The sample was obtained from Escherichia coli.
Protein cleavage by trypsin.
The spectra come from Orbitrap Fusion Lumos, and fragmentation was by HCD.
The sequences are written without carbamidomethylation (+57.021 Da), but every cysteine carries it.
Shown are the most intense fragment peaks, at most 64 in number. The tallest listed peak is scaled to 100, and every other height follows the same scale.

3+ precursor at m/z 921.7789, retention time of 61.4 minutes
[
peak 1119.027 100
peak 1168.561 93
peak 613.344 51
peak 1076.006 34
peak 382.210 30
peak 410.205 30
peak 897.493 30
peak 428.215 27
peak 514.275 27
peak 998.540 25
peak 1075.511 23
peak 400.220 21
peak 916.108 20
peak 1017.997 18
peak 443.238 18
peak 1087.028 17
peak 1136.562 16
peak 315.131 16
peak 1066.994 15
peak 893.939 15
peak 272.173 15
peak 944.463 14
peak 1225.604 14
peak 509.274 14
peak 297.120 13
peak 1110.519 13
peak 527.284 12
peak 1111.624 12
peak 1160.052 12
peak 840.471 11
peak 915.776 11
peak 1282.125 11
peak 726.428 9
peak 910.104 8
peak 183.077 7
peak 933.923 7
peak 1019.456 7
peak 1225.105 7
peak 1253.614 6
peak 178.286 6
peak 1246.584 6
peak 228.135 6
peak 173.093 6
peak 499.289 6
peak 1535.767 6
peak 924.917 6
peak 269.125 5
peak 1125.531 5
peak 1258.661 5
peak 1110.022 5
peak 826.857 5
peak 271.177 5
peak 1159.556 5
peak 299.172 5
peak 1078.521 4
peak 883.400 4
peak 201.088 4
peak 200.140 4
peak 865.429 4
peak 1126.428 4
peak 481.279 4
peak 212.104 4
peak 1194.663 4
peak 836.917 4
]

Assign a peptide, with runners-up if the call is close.
EAGGIVSDFTGGHNYM[+15.9949]LTGNIVAGNPR
Assignment confidence: confident, 99%
Runners-up: -

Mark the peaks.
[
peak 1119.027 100 y21^2+
peak 1168.561 93 y22^2+
peak 613.344 51 y6
peak 1076.006 34 b21^2+
peak 382.210 30 none
peak 410.205 30 b5-H2O
peak 897.493 30 y9
peak 428.215 27 b5
peak 514.275 27 y5
peak 998.540 25 y10
peak 1075.511 23 y20^2+
peak 400.220 21 a5
peak 916.108 20 precursor-NH3^3+
peak 1017.997 18 y19^2+
peak 443.238 18 y4
peak 1087.028 17 y21-CH4SO^2+
peak 1136.562 16 y22-CH4SO^2+
peak 315.131 16 b4
peak 1066.994 15 b21-H2O^2+
peak 893.939 15 y17^2+
peak 272.173 15 y2
peak 944.463 14 y18^2+
peak 1225.604 14 y23^2+ M+1
peak 509.274 14 b6-H2O
peak 297.120 13 b4-H2O
peak 1110.519 13 y21-NH3^2+
peak 527.284 12 b6
peak 1111.624 12 y11
peak 1160.052 12 y22-NH3^2+
peak 840.471 11 y8
peak 915.776 11 precursor-H2O^3+
peak 1282.125 11 y25^2+
peak 726.428 9 y7
peak 910.104 8 none
peak 183.077 7 b2-H2O
peak 933.923 7 b18^2+
peak 1019.456 7 b20^2+
peak 1225.105 7 y23^2+
peak 1253.614 6 y24^2+
peak 178.286 6 none
peak 1246.584 6 b25^2+
peak 228.135 6 internal NI
peak 173.093 6 a2
peak 499.289 6 a6
peak 1535.767 6 y14
peak 924.917 6 b18-H2O^2+
peak 269.125 5 internal GNP
peak 1125.531 5 b22^2+
peak 1258.661 5 y12
peak 1110.022 5 y21-H2O^2+
peak 826.857 5 b16^2+
peak 271.177 5 none
peak 1159.556 5 y22-H2O^2+
peak 299.172 5 internal AGGI
peak 1078.521 4 none
peak 883.400 4 b17^2+
peak 201.088 4 b2
peak 200.140 4 internal NI-CO
peak 865.429 4 y16^2+
peak 1126.428 4 none
peak 481.279 4 none
peak 212.104 4 internal NP
peak 1194.663 4 y12-CH4SO
peak 836.917 4 y15^2+
]

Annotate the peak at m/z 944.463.
Assignment for m/z 944.463: y18^2+, i.e. the last 18 residues (TGGHNYMLTGNIVAGNPR), charge 2+.

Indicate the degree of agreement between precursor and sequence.
Theoretical m/z = 921.7767, thus error = +2.4 ppm.

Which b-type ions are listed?
b2, b4, b5, b6, b16, b17, b18, b20, b21, b22 and b25.

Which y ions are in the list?
y2, y4, y5, y6, y7, y8, y9, y10, y11, y12, y14, y15, y16, y17, y18, y19, y20, y21, y22, y23, y24 and y25.